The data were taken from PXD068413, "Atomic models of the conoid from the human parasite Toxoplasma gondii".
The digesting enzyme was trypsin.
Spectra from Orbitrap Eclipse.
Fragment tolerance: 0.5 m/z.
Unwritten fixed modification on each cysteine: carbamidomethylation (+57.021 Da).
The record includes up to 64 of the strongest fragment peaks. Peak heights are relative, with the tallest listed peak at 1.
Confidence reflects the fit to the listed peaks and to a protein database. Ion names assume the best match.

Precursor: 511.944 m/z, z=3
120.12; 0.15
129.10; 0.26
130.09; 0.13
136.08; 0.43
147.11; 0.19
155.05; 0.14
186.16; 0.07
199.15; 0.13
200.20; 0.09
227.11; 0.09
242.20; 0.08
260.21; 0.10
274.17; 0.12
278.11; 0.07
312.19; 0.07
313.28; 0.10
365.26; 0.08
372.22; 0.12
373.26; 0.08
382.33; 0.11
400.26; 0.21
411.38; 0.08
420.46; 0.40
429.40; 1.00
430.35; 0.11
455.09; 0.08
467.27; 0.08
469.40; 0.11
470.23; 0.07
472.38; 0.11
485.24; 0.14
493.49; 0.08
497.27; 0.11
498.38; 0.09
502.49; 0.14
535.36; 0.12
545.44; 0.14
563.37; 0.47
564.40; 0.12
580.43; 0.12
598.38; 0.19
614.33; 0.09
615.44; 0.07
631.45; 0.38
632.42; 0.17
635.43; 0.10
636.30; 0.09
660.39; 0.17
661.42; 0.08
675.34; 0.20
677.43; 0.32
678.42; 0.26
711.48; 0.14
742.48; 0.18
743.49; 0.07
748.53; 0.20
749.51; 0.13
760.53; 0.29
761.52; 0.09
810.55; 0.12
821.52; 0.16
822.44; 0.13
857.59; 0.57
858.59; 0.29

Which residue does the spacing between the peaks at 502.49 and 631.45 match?
The distance between the peaks is 128.96, which fits the residue mass of glutamate (E), 129.04.

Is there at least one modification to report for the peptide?
None to report.

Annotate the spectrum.
147.11 y1, 260.21 y2, 502.49 y4, 631.45 y5, 760.53 y6, 857.59 y7, 429.40 y7++, 242.20 b2, 313.28 b3, 400.26 b4, 563.37 b5, 677.43 b6, 420.46 y7-H2O++, 382.33 b4-H2O, 545.44 b5-H2O, 136.08 Y immonium, 564.40 b5 isotope, 632.42 y5 isotope, 761.52 y6 isotope, 858.59 y7 isotope

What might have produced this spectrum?
KLASYNPEEELIK
Certainty: near certain
Not ruled out: none

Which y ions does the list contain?
y1, y2, y4, y5, y6 and y7.